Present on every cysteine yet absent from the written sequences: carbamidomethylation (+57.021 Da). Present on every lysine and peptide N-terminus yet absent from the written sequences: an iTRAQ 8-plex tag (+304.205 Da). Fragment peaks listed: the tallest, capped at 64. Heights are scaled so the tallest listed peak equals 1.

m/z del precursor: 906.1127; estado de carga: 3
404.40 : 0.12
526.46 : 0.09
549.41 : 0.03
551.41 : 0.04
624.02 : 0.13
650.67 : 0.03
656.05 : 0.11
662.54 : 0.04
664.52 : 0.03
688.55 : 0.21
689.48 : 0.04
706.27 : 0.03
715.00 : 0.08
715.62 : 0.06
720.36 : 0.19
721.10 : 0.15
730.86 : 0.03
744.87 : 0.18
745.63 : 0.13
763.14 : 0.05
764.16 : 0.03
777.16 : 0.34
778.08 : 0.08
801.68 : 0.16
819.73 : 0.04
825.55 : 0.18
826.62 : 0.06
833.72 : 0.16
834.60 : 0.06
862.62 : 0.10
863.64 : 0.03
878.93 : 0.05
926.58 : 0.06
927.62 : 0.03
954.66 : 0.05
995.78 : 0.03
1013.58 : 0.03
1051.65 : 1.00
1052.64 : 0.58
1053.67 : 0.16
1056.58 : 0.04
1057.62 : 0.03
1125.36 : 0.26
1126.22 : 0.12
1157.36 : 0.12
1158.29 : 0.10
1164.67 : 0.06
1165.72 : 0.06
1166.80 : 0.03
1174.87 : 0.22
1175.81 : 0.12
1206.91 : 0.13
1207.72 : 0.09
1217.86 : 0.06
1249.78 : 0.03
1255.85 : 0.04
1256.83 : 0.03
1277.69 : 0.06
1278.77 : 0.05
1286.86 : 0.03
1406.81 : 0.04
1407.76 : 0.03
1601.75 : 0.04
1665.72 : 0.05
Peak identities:
  549.41 y4
  662.54 y5 +L
  825.55 y6 +Y
  954.66 y7 +E
  1051.65 y8 +P
  526.46 y8²⁺
  1164.67 y9 +I
  1277.69 y10 +L
  1406.81 y11 +E
  1157.36 y18²⁺
  404.40 b1 +V
  551.41 b2 +F
  664.52 b3 +I
  926.58 b5 +M(+15.99)D
  1013.58 b6 +S
  656.05 b8²⁺ +CD(+21.98)
  720.36 b9²⁺ +E
  777.16 b10²⁺ +L
  1665.72 b11 +I
  833.72 b11²⁺
  826.62 y6 M+1
  927.62 b5 M+1
  1052.64 y8 M+1
  1278.77 y10 M+1
  1407.76 y11 M+1
Peptide matches:
1. VFIM(+15.99)DSCDELIPEYLNFIR, carrying a sodium ion in place of a proton (+21.982 Da) at an undetermined site [0.90]
Measured neutral mass: 2715.316 Da

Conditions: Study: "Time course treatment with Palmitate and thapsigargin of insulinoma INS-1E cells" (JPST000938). Taxon: Rattus rattus. Sample conditions: material: INS-1E insulinoma cells; strain: INS-1E. Peptides were produced with trypsin as the protease. Instrument: LTQ Orbitrap Velos; fragmentation: CID. Expect fragment mass errors of up to 0.5 m/z.